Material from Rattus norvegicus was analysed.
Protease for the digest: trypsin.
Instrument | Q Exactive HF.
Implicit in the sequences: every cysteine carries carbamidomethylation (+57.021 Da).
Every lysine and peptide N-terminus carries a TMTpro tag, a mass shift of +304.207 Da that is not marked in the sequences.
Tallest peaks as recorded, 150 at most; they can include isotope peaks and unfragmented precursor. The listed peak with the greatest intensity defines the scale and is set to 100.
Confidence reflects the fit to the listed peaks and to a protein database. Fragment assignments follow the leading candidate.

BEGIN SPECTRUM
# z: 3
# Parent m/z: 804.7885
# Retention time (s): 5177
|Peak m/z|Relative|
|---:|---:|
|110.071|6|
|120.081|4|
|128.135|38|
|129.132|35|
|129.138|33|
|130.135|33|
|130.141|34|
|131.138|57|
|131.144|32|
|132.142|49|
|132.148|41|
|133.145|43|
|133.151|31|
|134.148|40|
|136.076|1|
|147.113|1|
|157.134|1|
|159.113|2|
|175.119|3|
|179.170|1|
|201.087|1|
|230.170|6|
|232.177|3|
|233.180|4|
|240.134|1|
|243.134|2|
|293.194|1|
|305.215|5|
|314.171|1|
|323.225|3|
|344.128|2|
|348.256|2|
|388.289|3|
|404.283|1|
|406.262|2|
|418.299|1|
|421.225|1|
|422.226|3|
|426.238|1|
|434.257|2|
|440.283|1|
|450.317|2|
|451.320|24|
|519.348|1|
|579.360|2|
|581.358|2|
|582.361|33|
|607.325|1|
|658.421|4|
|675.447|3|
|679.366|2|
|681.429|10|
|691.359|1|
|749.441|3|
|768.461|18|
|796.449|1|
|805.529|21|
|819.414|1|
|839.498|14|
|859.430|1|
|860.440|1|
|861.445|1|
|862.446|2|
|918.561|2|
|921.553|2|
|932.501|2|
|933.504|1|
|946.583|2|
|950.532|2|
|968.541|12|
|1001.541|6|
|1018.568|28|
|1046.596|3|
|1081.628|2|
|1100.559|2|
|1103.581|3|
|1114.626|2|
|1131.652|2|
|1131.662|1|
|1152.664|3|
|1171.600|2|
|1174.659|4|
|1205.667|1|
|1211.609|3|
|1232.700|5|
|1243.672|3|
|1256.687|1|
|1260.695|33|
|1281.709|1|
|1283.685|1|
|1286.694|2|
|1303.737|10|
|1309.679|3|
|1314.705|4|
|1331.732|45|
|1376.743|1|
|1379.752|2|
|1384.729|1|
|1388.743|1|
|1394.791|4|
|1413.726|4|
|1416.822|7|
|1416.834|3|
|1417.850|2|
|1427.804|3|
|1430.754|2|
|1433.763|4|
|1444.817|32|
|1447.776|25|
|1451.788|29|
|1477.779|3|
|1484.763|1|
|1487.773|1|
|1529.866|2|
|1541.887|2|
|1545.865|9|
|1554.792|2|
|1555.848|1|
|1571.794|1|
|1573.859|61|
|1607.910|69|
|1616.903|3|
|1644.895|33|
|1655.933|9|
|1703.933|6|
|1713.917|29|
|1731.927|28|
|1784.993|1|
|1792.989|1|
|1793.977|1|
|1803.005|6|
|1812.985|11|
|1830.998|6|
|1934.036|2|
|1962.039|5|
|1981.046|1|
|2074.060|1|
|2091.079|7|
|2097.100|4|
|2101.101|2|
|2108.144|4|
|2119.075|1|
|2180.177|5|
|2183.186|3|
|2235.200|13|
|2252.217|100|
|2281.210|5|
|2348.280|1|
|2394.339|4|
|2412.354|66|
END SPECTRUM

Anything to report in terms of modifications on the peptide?
No.

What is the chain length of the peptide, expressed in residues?
The peptide is 16 residues long.

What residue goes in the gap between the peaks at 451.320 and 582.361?
It works out to 131.041, which fits methionine (M) (residue mass 131.040).

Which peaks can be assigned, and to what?
* 451.320 = y1
* 582.361 = y2
* 681.429 = y3
* 768.461 = y4
* 839.498 = y5
* 968.541 = y6
* 1081.628 = y7
* 1152.664 = y8
* 1281.709 = y9
* 1394.791 = y10
* 406.262 = b1
* 519.348 = b2
* 675.447 = b3
* 1018.568 = b6
* 1131.652 = b7
* 1260.695 = b8
* 1331.732 = b9
* 1444.817 = b10
* 1573.859 = b11
* 1644.895 = b12
* 1731.927 = b13
* 1830.998 = b14
* 1962.039 = b15
* 950.532 = y6-H2O
* 658.421 = b3-NH3
* 1001.541 = b6-NH3
* 1114.626 = b7-NH3
* 1243.672 = b8-NH3
* 1314.705 = b9-NH3
* 1555.848 = b11-H2O
* 1713.917 = b13-H2O
* 1812.985 = b14-H2O
* 1232.700 = a8
* 1303.737 = a9
* 1416.822 = a10
* 1545.865 = a11
* 1616.903 = a12
* 1703.933 = a13
* 1803.005 = a14
* 1934.036 = a15
* 2412.354 = precursor
* 201.087 = int EA
* 243.134 = int IE
* 314.171 = int IEA
* 344.128 = int PMD
* 305.215 = cleaved tag
* 128.135 = reporter ion
* 129.132 = reporter ion
* 129.138 = reporter ion
* 130.135 = reporter ion
* 130.141 = reporter ion
* 131.138 = reporter ion
* 131.144 = reporter ion
* 132.142 = reporter ion
* 132.148 = reporter ion
* 133.145 = reporter ion
* 133.151 = reporter ion
* 134.148 = reporter ion

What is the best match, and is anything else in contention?
TIRPMDIEAIEASVMK
Est. probability: 99%

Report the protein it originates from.
Pyruvate dehydrogenase E1 component subunit beta, mitochondrial (Pdhb, P49432), residues 270 to 285.

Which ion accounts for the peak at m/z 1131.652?
Identity of m/z 1131.652: b7 - the first 7 residues (TIRPMDI), charge 1+.

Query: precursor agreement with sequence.
Calculated m/z: 804.7877; error: +1.0 ppm.